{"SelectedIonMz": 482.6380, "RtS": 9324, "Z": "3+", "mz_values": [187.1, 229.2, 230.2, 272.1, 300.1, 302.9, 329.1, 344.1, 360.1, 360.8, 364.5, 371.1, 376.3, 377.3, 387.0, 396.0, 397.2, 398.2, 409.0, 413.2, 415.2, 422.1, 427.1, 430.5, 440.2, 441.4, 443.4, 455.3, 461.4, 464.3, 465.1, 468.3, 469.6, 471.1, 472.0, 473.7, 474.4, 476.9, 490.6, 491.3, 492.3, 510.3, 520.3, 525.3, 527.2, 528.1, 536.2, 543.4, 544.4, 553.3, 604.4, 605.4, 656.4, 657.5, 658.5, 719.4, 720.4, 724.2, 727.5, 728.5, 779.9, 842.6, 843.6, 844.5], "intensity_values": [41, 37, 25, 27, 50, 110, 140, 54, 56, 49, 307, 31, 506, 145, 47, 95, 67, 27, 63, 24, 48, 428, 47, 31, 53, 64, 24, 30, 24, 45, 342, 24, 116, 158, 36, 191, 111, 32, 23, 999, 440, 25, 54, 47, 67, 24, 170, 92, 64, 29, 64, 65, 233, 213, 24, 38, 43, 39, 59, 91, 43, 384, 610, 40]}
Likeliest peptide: [+229.1629]-SLLLADLDK[+229.1629]
Confidence: 99%
Modified residues: a TMT 6/10/11-plex tag on the N-terminus and a TMT 6/10/11-plex tag on K9
Monoisotopic mass: 1444.8907 Da
Matched intensity: 57%
Bonds covered: 6 of 8
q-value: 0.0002
Protein's organism: Homo sapiens
Matched peaks: 376.3: y1 | 491.3: y2 | 604.4: y3 | 302.9: y3 2+ | 719.4: y4 | 396.0: y5 2+ | 543.4: b3 | 656.4: b4 | 329.1: b4 2+ | 727.5: b5 | 364.5: b5 2+ | 842.6: b6 | 422.1: b6 2+ | 536.2: b8 2+ | 525.3: b3-H2O | 469.6: b7-H2O 2+ | 377.3: y1 isotope | 492.3: y2 isotope

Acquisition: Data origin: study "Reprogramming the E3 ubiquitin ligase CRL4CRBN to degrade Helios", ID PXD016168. The biological material was derived from Homo sapiens. Sample conditions: run type: fraction series; strain: Jurkat; material: cells; health: T-cell acute lymphoblastic leukemia cell line; time: 4 hours; tmt channels: vehicle (DMSO) x3, ALV1 1 µM, ALV2 1 µM; fraction: 23. Proteins were subjected to digestion with trypsin. Instrument and fragmentation method: Orbitrap Fusion Lumos, CID. MS2 resolution: low (0.5 m/z tolerance).